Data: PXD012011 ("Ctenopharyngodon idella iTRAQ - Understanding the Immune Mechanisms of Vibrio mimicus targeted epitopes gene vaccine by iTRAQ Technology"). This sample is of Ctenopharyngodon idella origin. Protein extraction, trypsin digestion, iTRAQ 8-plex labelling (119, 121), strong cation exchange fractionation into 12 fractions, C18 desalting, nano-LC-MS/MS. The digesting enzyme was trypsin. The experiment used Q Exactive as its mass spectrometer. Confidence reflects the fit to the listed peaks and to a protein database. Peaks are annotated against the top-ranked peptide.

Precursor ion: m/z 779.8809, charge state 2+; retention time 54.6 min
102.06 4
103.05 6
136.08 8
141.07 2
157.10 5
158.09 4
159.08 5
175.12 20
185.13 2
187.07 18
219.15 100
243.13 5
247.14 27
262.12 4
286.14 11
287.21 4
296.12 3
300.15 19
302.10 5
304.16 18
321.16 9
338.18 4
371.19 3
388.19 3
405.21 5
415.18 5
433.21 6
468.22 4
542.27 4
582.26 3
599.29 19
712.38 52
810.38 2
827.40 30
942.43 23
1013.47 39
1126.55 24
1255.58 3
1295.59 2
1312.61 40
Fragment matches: 175.12 = y1 +R | 338.18 = y2 +Y | 542.27 = y4 +GF | 599.29 = y5 +G | 712.38 = y6 +L | 827.40 = y7 +D | 942.43 = y8 +D | 1013.47 = y9 +A | 1126.55 = y10 +L | 1312.61 = y12 +GE | 247.14 = b2 +FV | 304.16 = b3 +G | 433.21 = b4 +E | 158.09 = y1-NH3 | 321.16 = y2-NH3 | 468.22 = y3-NH3 | 582.26 = y5-NH3 | 810.38 = y7-NH3 | 1295.59 = y12-NH3 | 219.15 = a2 | 405.21 = a4 | 157.10 = int(VG) | 159.08 = int(GE-CO) | 185.13 = int(LA) | 187.07 = int(GE) | 243.13 = int(EL) | 262.12 = int(GGF) | 286.14 = int(VGE) | 300.15 = int(GEL) | 302.10 = int(ADD) | 371.19 = int(GELA) | 415.18 = int(LADD) | 102.06 = immonium E | 136.08 = immonium Y
Assignment: FVGELADDLGGFYR
Match confidence: 0.99
Close rivals: none
Modified residues: none
Formula: C72H103N17O22
Theoretical neutral mass: 1557.7464 Da
Error: +0.6 ppm
Bonds covered: 11 of 13
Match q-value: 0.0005